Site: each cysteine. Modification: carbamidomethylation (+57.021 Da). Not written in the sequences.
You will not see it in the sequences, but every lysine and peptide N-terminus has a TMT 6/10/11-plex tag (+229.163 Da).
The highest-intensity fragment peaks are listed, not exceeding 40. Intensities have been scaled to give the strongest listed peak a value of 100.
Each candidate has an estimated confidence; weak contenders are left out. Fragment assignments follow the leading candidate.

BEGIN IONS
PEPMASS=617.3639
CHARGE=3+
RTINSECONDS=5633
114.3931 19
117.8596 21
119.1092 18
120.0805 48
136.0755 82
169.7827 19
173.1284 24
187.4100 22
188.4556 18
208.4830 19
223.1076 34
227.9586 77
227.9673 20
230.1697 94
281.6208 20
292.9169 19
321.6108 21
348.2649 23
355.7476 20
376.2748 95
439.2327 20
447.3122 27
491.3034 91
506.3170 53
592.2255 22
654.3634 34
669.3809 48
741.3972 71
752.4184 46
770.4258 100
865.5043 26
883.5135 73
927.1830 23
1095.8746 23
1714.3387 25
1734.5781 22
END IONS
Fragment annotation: y_1 +K at 376.2748, y_2 +D at 491.3034, y_3 +Y at 654.3634, y_4 +S at 741.3972, b_2 +IY at 506.3170, b_3 +Y at 669.3809, b_4 +T at 770.4258, b_5 +L at 883.5135, b_4-H2O at 752.4184, b_5-H2O at 865.5043, immonium Y at 136.0755, whole tag at 230.1697
Best match: IYYTLLLSYDK
Assignment confidence: almost certain, 99%
Molecular formula: C84[13C]8H142N14[15N]2O23
Cleavages seen: 8 of 10
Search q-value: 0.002
Organism: Drosophila melanogaster
Observed mass: 1849.070 Da
Residues whose order the peaks leave open: I1-Y2

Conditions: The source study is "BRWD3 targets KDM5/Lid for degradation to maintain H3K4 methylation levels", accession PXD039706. Derived from Drosophila melanogaster. The protease here was trypsin. MS2 spectra: HCD, acquired on Orbitrap Fusion.